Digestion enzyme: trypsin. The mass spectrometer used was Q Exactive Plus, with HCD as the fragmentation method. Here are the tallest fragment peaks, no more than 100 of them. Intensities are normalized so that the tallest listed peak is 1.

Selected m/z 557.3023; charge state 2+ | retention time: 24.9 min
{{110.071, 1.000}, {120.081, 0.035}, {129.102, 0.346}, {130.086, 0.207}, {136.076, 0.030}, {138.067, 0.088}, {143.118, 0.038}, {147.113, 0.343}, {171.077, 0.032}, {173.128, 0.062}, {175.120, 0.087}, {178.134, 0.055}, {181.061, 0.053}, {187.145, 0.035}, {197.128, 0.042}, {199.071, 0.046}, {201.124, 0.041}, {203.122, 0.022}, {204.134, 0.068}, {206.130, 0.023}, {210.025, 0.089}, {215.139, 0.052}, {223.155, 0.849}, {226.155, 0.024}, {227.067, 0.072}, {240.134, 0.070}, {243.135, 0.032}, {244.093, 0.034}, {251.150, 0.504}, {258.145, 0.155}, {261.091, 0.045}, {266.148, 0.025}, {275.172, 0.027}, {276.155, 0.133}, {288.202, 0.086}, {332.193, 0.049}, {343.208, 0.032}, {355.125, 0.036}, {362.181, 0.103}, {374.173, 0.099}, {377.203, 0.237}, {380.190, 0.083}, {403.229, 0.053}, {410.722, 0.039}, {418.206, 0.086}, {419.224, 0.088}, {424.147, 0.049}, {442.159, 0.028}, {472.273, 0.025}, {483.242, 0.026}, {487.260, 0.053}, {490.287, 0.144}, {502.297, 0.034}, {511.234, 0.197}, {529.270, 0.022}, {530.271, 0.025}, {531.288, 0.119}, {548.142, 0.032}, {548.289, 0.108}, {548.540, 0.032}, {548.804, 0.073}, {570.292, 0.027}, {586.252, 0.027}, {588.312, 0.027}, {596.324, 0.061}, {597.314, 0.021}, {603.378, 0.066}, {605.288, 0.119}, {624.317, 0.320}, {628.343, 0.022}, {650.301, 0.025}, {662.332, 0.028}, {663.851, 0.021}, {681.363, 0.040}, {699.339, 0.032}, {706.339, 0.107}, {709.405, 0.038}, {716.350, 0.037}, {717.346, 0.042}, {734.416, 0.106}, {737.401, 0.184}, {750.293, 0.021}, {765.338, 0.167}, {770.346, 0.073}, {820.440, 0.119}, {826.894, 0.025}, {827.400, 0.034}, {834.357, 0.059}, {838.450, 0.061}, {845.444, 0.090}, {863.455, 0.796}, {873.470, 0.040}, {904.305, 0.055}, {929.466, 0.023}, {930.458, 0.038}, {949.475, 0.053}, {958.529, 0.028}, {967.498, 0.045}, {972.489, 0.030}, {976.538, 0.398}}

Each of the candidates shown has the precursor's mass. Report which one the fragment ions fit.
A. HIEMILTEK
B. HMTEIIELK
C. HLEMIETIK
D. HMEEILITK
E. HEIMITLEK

Answer: A (HIEMILTEK). Matches (b and y ions) = 14 for A, 3 for B, 11 for C, 3 for D and 11 for E.

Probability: 99%
Identified fragments: 110.07 H immonium | 129.10 y1-H2O | 130.09 y1-NH3 | 147.11 y1 | 187.15 LT-CO internal | 197.13 LT-H2O internal | 215.14 LT internal | 223.16 a2 | 243.14 IE internal | 251.15 b2 | 258.15 y2-H2O | 261.09 EM internal | 276.16 y2 | 362.18 b3-H2O | 374.17 IEM internal | 377.20 y3 | 380.19 b3 | 410.72 b7-H2O^2 | 472.27 y4-H2O | 483.24 a4 | 487.26 IEMI internal | 490.29 y4 | 511.23 b4 | 596.32 a5 | 624.32 b5 | 709.41 a6 | 734.42 y6 | 737.40 b6 | 820.44 b7-H2O | 838.45 b7 | 845.44 y7-H2O | 863.46 y7 | 949.48 b8-H2O | 958.53 y8-H2O | 967.50 b8 | 976.54 y8